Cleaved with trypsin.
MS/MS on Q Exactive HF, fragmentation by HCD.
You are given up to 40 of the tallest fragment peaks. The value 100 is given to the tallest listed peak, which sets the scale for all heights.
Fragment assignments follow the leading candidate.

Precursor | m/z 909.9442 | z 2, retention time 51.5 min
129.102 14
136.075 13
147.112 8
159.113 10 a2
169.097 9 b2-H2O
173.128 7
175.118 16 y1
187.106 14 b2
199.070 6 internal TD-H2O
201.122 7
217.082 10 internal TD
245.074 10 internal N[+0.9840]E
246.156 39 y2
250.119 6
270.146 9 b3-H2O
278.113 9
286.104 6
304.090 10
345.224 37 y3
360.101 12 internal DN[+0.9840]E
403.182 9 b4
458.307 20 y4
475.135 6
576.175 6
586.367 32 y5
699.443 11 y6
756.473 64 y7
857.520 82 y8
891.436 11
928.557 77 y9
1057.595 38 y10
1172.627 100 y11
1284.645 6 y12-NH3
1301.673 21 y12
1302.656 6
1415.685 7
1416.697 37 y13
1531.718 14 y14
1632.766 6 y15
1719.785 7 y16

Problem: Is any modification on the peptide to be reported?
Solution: Yes, report deamidation on N5.

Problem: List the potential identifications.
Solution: VSTDN[+0.9840]EDEATGLQIVAR
Assignment confidence: 0.98

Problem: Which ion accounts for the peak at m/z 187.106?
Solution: m/z 187.106 is identified as b2, representing the first 2 residues (VS), charge 1+.

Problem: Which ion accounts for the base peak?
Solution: The m/z 1172.627 peak is y11, meaning the last 11 residues (DEATGLQIVAR), charge 1+.